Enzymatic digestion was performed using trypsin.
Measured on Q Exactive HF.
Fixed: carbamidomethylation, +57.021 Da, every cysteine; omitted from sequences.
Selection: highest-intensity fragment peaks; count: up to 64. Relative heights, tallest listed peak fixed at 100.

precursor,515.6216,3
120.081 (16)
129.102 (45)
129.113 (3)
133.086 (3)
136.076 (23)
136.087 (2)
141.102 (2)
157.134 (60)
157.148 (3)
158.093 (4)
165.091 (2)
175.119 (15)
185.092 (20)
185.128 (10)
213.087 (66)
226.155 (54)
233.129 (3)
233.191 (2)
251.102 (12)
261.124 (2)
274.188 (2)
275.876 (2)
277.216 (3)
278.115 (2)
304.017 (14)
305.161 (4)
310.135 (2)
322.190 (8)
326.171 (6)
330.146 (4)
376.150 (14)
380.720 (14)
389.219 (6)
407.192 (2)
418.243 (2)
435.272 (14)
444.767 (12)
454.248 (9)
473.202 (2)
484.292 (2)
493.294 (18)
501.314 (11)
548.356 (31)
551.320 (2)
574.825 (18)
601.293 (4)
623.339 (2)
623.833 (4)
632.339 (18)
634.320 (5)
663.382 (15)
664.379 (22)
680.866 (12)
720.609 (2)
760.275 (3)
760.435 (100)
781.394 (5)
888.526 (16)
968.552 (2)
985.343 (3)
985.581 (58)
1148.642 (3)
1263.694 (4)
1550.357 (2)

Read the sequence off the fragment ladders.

The precursor sits at m/z 515.6216 with charge 3+, so the neutral mass is 1543.843 Da.

y series | from C-terminus | start H2O + H+ (19.018):
y1 175.119: +156.101 = R
y2 322.190: +147.071 = F
y3 435.272: +113.082 = L/I
y4 548.356: +113.084 = L/I
y5 663.382: +115.026 = D
y6 760.435: +97.053 = P
y7 888.526: +128.091 = K
y8 985.581: +97.055 = P
y9 1148.642: +163.061 = Y
Difference between MH+ and the last y ion: 396.21 = a gap (residues unknown)

Putting the steps together: <396.21>YPKPDLLFR. This is not a full sequence. Read L as L or I.

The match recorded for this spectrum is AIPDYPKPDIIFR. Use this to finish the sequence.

396.21 Da is AIPD, whose residues add up to 396.201.
Total: 1543.840 Da calculated, 1543.843 Da from the precursor.

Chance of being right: 99%
Fragment assignments: y1 = 175.119 | y2 = 322.190 | y3 = 435.272 | y4 = 548.356 | y5 = 663.382 | y6 = 760.435 | y6 2+ = 380.720 | y7 = 888.526 | y7 2+ = 444.767 | y8 = 985.581 | y8 2+ = 493.294 | y9 = 1148.642 | y9 2+ = 574.825 | y10 2+ = 632.339 | y11 2+ = 680.866 | y11 3+ = 454.248 | b2 = 185.128 | y1-NH3 = 158.093 | y2-NH3 = 305.161 | y3-NH3 = 418.243 | y8-NH3 = 968.552 | y8-H2O 2+ = 484.292 | y10-H2O 2+ = 623.339 | y10-NH3 2+ = 623.833 | a2 = 157.134 | int(PD-CO) = 185.092 | int(PD) = 213.087 | int(PK) = 226.155 | int(YP-CO) = 233.129 | int(YP) = 261.124 | int(IPD) = 326.171 | int(PDY) = 376.150 | int(YPK) = 389.219 | int(PDYP) = 473.202 | int(PKPDI) = 551.320 | F immonium = 120.081 | R immonium = 129.113 | Y immonium = 136.076